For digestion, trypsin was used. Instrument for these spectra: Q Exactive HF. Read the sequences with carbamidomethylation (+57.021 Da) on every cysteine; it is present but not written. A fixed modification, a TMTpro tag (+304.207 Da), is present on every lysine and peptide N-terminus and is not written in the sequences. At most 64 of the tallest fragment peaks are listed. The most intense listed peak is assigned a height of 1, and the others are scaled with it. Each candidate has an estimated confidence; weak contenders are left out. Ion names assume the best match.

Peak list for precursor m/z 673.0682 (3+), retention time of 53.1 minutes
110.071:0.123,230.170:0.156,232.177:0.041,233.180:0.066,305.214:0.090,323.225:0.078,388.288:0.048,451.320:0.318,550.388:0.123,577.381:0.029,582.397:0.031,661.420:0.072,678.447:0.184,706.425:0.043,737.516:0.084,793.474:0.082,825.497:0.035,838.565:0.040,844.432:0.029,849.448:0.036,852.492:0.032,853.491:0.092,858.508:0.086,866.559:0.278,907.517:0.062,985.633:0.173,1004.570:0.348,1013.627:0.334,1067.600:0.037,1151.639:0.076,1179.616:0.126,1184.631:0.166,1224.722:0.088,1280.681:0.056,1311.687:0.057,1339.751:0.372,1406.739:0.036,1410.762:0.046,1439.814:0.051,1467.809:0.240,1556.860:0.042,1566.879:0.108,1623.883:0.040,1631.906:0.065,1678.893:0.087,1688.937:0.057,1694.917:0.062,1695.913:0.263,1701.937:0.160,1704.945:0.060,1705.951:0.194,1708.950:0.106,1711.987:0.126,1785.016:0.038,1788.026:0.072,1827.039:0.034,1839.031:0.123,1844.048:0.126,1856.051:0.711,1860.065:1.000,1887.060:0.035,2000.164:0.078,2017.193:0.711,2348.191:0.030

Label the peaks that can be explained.
451.32 (y1 +K) | 550.39 (y2 +V) | 678.45 (y3 +Q) | 793.47 (y4 +D) | 907.52 (y5 +N) | 1004.57 (y6 +P) | 1151.64 (y7 +F) | 1280.68 (y8 +E) | 737.52 (b1 +K) | 866.56 (b2 +E) | 1013.63 (b3 +F) | 1224.72 (b5 +PN) | 1339.75 (b6 +D) | 1467.81 (b7 +Q) | 1566.88 (b8 +V) | 661.42 (y3-NH3) | 838.57 (a2) | 985.63 (a3) | 1439.81 (a7) | 2017.19 (prec) | 305.21 (tag ion)

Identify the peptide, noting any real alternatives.
KEFPNDQVK
Conf.: almost certain

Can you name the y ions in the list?
y1, y2, y3, y4, y5, y6, y7 and y8.

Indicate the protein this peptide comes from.
F-box protein 44 (Fbxo44, D4A6R1), residues 205 to 213.

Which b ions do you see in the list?
b1, b2, b3, b5, b6, b7 and b8.

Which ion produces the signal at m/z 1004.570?
The annotation at m/z 1004.570 is y6, which stands for the last 6 residues (PNDQVK), charge 1+.